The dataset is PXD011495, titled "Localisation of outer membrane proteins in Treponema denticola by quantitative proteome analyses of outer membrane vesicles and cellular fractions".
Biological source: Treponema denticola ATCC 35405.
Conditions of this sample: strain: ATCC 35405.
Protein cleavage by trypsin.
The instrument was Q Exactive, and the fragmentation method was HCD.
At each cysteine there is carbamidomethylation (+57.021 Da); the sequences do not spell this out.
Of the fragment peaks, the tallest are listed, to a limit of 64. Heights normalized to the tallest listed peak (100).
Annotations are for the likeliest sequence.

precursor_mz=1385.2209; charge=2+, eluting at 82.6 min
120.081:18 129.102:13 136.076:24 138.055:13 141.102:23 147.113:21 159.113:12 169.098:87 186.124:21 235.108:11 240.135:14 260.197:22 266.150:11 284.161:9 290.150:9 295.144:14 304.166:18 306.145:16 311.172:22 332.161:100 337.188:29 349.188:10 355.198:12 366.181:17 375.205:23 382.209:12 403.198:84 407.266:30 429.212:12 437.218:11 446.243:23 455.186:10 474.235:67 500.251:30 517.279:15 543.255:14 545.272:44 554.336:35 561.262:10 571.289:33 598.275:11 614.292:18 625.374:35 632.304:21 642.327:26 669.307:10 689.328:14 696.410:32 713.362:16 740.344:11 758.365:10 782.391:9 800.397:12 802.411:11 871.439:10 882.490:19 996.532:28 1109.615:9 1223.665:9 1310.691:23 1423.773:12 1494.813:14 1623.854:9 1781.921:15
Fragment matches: 120.081 -> F immonium | 129.102 -> y1-H2O | 136.076 -> Y immonium | 147.113 -> y1 | 159.113 -> a2 | 169.098 -> b2-H2O | 235.108 -> internal AY | 260.197 -> y2 | 266.150 -> b3-H2O | 284.161 -> b3 | 290.150 -> internal AAF | 295.144 -> internal FF | 306.145 -> internal AYA | 332.161 -> internal PAY | 337.188 -> b4-H2O | 355.198 -> b4 | 366.181 -> internal AFF | 403.198 -> internal PAYA | 407.266 -> y3 | 429.212 -> internal SNIN | 437.218 -> internal AAFF | 474.235 -> internal PAYAA | 500.251 -> b5-H2O | 545.272 -> internal PAYAAA | 554.336 -> y4 | 571.289 -> b6-H2O | 625.374 -> y5 | 642.327 -> b7-H2O | 696.410 -> y6 | 713.362 -> b8-H2O | 800.397 -> b9-H2O | 882.490 -> y7 | 996.532 -> y8 | 1109.615 -> y9 | 1223.665 -> y10 | 1310.691 -> y11 | 1423.773 -> y12 | 1494.813 -> y13 | 1623.854 -> y14 | 1781.921 -> y16
Best hit: SVPAYAAASGLSAEALSNINWAAFFIK, probability 99%
PTMs: none
Chemical formula: C129H193N31O37
Theoretical neutral mass: 2768.4174 Da
Mass error: +3.6 ppm
Matched intensity: 75%
Cleavages seen: 17 of 26
From protein: Formate/nitrite transporter (TDE_0999, Q73P01)
Position in protein: 224-250
Neutral mass: 2768.427 Da
Order taken from the database: S1-P3, Y5-L11, S12-A13